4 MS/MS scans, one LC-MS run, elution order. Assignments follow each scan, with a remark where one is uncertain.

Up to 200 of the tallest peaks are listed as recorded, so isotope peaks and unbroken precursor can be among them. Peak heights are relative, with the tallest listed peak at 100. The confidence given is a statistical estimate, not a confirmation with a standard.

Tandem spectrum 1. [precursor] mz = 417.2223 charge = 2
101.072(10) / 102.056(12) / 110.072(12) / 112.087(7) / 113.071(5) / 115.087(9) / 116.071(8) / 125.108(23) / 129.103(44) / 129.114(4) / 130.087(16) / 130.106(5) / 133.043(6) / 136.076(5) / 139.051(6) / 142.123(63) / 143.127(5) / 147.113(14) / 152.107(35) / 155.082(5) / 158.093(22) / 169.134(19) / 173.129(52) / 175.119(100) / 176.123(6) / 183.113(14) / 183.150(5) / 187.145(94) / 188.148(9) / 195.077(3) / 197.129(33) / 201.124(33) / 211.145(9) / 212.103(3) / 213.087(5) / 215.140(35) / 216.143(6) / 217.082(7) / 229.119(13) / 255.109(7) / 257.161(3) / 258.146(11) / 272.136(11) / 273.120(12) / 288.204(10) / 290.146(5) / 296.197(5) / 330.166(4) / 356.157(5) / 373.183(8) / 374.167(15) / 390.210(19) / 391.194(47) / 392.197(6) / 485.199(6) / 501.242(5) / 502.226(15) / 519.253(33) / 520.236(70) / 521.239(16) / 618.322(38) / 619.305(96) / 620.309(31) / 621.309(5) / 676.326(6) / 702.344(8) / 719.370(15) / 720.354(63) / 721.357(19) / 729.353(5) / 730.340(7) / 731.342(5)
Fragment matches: immonium E = 102.056, immonium R-NH3 = 112.087, immonium R = 129.114, y1-NH3 = 158.093, int. TV-CO = 173.129, y1 = 175.119, y1 13C = 176.123, int. TV-H2O = 183.113, a2 = 187.145, a2 13C = 188.148, b2-H2O = 197.129, int. TV = 201.124, b2 = 215.140, b2 13C = 216.143, int. TN[Deamidated] = 217.082, int. VE = 229.119, y2-H2O = 272.136, y2-NH3 = 273.120, y2 = 290.146, b3-H2O = 296.197, int. TVE = 330.166, y3-H2O = 373.183, y3-NH3 = 374.167, y3 = 391.194, y3 13C = 392.197, y4-H2O = 502.226, y4 = 520.236, y4 13C = 521.239, y5 = 619.305, y5 13C = 620.309, y5 13C2 = 621.309, y6-H2O = 702.344, y6 = 720.354, y6 13C = 721.357
Top hit: LTVETN[Deamidated]R, near certain
Calculated monoisotopic mass: 832.4290 Da; Mass error: +1.2 ppm

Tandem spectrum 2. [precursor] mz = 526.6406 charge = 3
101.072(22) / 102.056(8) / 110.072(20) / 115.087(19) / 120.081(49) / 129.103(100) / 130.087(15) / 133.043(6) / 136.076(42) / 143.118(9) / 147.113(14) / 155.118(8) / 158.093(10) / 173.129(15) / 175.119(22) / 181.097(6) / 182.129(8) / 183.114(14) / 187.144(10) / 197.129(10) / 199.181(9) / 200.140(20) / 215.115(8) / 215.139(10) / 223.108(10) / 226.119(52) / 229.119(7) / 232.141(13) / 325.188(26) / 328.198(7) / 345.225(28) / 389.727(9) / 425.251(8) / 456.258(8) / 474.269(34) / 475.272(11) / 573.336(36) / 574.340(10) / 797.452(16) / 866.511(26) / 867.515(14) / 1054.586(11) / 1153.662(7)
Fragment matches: immonium Q = 101.072, immonium E = 102.056, y1-NH3 = 158.093, y1 = 175.119, b2-H2O = 182.129, b2-NH3 = 183.114, b2 = 200.140, y2-NH3 = 215.115, y2 = 232.141, int. PQV = 325.188, y3-NH3 = 328.198, y3 = 345.225, b4 = 425.251, y4-H2O = 456.258, y4 = 474.269, y4 13C = 475.272, y5 = 573.336, y5 13C = 574.340, y8 = 866.511, y8 13C = 867.515, y10 = 1054.586, y11 = 1153.662
Top hit: KAPQVSTPT[Dehydrated]LVEIGR, likely; KAPQVS[Dehydrated]TPTLVEIGR, long shot; KAPQVST[Dehydrated]PTLVEIGR, long shot

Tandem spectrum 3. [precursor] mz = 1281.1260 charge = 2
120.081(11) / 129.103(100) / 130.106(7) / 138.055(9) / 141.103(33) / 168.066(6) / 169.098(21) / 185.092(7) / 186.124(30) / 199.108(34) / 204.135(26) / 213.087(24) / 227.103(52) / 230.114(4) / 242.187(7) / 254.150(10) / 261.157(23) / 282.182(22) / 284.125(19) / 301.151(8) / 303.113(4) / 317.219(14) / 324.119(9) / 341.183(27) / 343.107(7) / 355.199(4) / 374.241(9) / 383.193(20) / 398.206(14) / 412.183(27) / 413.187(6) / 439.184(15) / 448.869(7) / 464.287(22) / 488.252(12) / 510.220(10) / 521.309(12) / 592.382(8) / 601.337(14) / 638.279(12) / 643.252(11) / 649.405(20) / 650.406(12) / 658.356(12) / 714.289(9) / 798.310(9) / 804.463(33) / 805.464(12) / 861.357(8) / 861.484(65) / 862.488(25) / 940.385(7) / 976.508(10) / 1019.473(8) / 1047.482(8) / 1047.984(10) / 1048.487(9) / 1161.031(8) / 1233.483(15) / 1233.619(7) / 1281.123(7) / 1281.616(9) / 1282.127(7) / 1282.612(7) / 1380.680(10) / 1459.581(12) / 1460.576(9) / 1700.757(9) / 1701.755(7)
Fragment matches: immonium F = 120.081, y1-H2O = 129.103, y1-H2O 13C = 130.106, y2-H2O = 186.124, y2 = 204.135, b2 = 242.187, int. PDA = 284.125, int. C[Carbamidomethyl]AA = 303.113, y3 = 317.219, int. KPE = 355.199, int. PDK[Carbamidomethyl] = 398.206, int. PDAQ = 412.183, int. PDAQ 13C = 413.187, int. PEPD = 439.184, y4 = 464.287, int. PEPDA = 510.220, int. PEPDAQ = 638.279, int. PDAQC[Carbamidomethyl]A = 643.252, y5 = 649.405, y5 13C = 650.406, int. PDK[Carbamidomethyl]FL = 658.356, y7 = 861.484, y7 13C = 862.488, y8 = 976.508, y18 2+ = 1047.482, y18 2+ 13C = 1047.984, y18 2+ 13C2 = 1048.487, y10 = 1233.619, precursor 2+ = 1281.123, precursor 2+ 13C = 1281.616, precursor 2+ 13C2 = 1282.127, y11 = 1380.680, b15 = 1700.757, b15 13C = 1701.755
Top hit: LKPEPDAQC[Carbamidomethyl]AAFQEDPDK[Carbamidomethyl]FLGK, long shot; LKPEPDAQC[Carbamidomethyl]AAFQEDPDKFLGK[Carbamidomethyl], long shot; LKPEPDAQC[Carbamidomethyl]AAFQEDPD[Carbamidomethyl]KFLGK, long shot

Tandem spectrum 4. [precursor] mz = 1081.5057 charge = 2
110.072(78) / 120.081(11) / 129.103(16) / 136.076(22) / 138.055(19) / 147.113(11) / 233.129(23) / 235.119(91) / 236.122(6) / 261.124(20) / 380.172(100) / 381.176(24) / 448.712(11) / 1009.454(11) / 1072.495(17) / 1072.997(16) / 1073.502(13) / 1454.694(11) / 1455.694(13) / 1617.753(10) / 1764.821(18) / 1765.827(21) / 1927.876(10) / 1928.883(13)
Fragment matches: immonium H = 110.072, immonium F = 120.081, y1-H2O = 129.103, immonium Y = 136.076, y1 = 147.113, int. PY-CO = 233.129, b2 = 235.119, b2 13C = 236.122, int. PY = 261.124, b3-H2O = 380.172, b3-H2O 13C = 381.176, precursor-H2O 2+ = 1072.495, precursor-H2O 2+ 13C = 1072.997, precursor-H2O 2+ 13C2 = 1073.502, y12 = 1454.694, y12 13C = 1455.694, y13 = 1617.753, y14 = 1764.821, y14 13C = 1765.827, y15 = 1927.876, y15 13C = 1928.883
Top hit: HPYFYGPELLFHAEEYK and a sodium ion in place of a proton (+21.982 Da), position not fixed by the fragments, toss-up

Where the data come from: The sample comes from Equus caballus. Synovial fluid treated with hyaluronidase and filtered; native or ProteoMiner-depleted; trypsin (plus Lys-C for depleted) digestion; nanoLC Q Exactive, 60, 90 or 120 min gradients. The sample: material: synovial fluid; extract: native (no depletion). enzyme=trypsin. Instrument | Q Exactive.